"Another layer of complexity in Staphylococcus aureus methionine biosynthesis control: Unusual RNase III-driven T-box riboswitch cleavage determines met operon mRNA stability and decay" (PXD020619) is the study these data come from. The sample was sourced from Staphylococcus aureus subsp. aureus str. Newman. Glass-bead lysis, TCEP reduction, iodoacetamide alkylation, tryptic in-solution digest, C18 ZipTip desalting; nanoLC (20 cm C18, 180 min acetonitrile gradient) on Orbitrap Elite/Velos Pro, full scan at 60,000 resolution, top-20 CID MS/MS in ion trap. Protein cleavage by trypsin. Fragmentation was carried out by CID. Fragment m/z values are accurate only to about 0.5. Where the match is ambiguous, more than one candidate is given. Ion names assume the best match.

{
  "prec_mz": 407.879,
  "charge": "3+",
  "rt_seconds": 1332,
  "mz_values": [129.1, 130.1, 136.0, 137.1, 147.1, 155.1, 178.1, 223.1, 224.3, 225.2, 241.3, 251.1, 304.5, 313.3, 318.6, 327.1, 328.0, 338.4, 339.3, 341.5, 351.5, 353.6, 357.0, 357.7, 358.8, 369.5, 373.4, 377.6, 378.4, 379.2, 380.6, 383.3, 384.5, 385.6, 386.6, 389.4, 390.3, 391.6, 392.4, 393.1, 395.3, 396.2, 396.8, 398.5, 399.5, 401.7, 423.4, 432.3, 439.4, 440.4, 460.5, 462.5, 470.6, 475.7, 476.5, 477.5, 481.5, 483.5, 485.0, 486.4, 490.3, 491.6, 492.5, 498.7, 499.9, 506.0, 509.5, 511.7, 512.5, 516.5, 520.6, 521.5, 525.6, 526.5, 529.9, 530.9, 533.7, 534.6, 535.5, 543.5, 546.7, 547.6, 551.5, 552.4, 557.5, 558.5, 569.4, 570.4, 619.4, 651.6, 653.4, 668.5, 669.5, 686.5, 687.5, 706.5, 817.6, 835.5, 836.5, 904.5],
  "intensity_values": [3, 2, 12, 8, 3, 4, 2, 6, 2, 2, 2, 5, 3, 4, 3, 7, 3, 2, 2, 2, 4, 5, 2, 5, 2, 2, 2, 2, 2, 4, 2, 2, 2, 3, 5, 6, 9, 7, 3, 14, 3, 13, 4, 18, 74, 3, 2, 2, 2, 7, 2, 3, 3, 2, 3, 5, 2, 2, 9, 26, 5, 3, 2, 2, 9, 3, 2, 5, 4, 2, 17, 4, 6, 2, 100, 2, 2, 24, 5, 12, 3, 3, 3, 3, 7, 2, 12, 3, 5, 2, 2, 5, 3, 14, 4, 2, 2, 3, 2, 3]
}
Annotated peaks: 155.1 = y(1) +K(+8.01), 440.4 = y(3) +WV, 569.4 = y(4) +E, 706.5 = y(5) +H, 835.5 = y(6) +E, 486.4 = y(7)++ +K(+8.01), 529.9 = y(8)++ +S, 251.1 = b(2) +YS, 653.4 = b(5) +K(+8.01)EH, 485.0 = b(7)++ +EW, 534.6 = b(8)++ +V, 223.1 = a(2), 136.0 = Y immonium, 570.4 = y(4) M+1, 836.5 = y(6) M+1
Peptide matches:
- YSK(+8.01)EHEWVK(+8.01) (0.99)
Theoretical neutral mass: 1220.6161 Da
Share of listed intensity explained: 34%
Cleavages seen: 8 of 8
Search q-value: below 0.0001
Protein match: Glycine cleavage system H protein (gcvH, A6QFB6)
Residues the ladder does not order: none